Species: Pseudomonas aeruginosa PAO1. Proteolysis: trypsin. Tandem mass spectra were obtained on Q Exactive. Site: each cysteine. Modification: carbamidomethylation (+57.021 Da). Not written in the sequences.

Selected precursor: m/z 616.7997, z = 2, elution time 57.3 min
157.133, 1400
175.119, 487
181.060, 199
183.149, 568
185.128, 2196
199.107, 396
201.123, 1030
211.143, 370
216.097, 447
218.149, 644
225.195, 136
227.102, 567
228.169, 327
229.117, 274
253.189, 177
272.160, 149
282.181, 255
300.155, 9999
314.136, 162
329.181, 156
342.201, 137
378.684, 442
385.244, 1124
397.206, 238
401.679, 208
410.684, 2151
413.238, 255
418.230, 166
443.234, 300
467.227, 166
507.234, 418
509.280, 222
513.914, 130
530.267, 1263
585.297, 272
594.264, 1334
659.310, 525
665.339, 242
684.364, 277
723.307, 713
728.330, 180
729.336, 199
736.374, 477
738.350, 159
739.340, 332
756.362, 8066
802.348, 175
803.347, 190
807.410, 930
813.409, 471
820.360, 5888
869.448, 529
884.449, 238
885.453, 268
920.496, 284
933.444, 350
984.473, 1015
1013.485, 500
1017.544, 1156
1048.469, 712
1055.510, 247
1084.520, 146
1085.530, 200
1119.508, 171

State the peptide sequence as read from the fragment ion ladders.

The 2+ precursor ion, m/z 616.7997, has neutral mass 1231.585 Da.

y ions read from the C-terminal end; the starting point is water plus a proton (19.018):
y1 175.119: +156.101 = R
y 507.234: +332.115 = a gap (residues unknown)
y 594.264: +87.030 = S
y 723.307: +129.043 = E
y 820.360: +97.053 = P
y 933.444: +113.084 = L/I
y 1048.469: +115.025 = D
y 1119.508: +71.039 = A
Delta (MH+ - last y): 113.08 = L/I

b ions in order from the N-terminus, measured from a proton (1.007):
b2 185.128: +184.121 = perhaps A + L/I (order unknown)
b3 300.155: +115.027 = D
b4 413.238: +113.083 = L/I

What the steps support is LADLPES{332.115}R; they leave the rest open. L = Leu or Ile.

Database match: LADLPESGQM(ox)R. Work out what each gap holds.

332.115 Da is GQM(ox), whose residues add up to 332.115.
The peptide's calculated mass is 1231.587 Da.

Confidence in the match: firm
Explained peaks: a2 (157.133); y1 (175.119); int. LP-28 (183.149); b2 (185.128); int. PE-28 (199.107); int. DL-28 (201.123); int. LP (211.143); int. PE (227.102); int. DL (229.117); a3 (272.160); b3 (300.155); int. PES (314.136); y7-64^2 (378.684); a4 (385.244); int. ADLP (397.206); y7-18^2 (401.679); y7^2 (410.684); b4 (413.238); y4-64 (443.234); y8^2 (467.227); y4 (507.234); y5-64 (530.267); y5 (594.264); y6-64 (659.310); y6 (723.307); y7-64 (756.362); y7-18 (802.348); y7 (820.360); y8-64 (869.448); y8 (933.444); y9-64 (984.473); y9 (1048.469); y10-64 (1055.510); y10 (1119.508)
Another precursor seems to contribute: SQPLAAYQAQR, 2+, precursor 616.82. Ions: b2 (216.097); y5 (665.339); y6 (736.374); y7 (807.410); y8 (920.496); y9 (1017.544)